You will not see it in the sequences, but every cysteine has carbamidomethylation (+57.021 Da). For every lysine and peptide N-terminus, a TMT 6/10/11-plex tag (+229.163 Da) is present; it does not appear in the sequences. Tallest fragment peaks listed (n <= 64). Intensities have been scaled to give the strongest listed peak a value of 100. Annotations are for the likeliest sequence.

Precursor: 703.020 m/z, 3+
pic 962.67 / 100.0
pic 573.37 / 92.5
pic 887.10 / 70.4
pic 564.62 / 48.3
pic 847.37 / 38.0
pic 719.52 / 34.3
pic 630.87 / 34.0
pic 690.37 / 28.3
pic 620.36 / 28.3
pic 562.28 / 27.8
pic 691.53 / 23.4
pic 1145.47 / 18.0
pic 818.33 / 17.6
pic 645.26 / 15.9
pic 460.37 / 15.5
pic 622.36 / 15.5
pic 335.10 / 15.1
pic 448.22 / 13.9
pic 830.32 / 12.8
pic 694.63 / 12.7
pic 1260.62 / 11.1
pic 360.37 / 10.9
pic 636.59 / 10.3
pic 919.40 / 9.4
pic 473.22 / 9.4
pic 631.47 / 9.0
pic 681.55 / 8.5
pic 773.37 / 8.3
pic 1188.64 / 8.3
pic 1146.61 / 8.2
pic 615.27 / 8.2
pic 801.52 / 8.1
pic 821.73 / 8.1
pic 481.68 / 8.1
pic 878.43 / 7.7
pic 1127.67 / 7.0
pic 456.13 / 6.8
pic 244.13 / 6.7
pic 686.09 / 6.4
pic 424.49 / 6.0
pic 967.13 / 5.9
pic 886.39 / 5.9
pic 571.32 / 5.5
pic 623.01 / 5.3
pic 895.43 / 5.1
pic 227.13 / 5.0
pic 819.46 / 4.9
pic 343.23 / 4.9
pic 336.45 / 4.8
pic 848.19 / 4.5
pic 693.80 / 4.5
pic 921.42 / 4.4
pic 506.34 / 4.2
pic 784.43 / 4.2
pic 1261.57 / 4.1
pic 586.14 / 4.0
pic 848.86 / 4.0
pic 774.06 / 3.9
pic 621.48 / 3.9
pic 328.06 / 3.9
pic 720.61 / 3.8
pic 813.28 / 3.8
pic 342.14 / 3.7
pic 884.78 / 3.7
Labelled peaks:
335.10 y2
448.22 y3
562.28 y4
690.37 y5
818.33 y6
919.40 y7
460.37 y7++
1145.47 y9
573.37 y9++
1260.62 y10
630.87 y10++
694.63 y11++
801.52 y13++
343.23 b1
506.34 b2
620.36 b3
719.52 b4
360.37 b4++
847.37 b5
962.67 b6
1188.64 b8
645.26 b9++
773.37 b11++
830.32 b12++
887.10 b13++
967.13 b14++
636.59 b9-H2O++
621.48 b3 isotope
720.61 b4 isotope
848.19 b5 isotope
1146.61 y9 isotope
1261.57 y10 isotope
What it could be:
  LYNVQDPETQQNLCR: firm, 99%
Calculated mass: 2106.0367 Da | Matched intensity: 73% | Cleavages seen: 13 of 14 | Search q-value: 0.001 | Precursor neutral mass: 2106.038 Da | Order taken from the database: P7-E8

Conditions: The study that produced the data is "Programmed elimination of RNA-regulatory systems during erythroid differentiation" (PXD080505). Organisms in this study: Homo sapiens and Mus musculus. The study asks how the CTLH (GID) ubiquitin ligase complex, directed by YPEL5, eliminates RNA-regulatory proteins during late erythropoiesis. These runs are the 12 basic reversed-phase fractions of one TMT-multiplexed proteomics experiment on sorted blood reticulocytes, apparently comparing mice deficient in UBE2H or MAEA (CTLH pathway components) with controls. The peptides come from proteins digested with trypsin. Fragmentation mode: CID. Fragment tolerance: 0.5 m/z.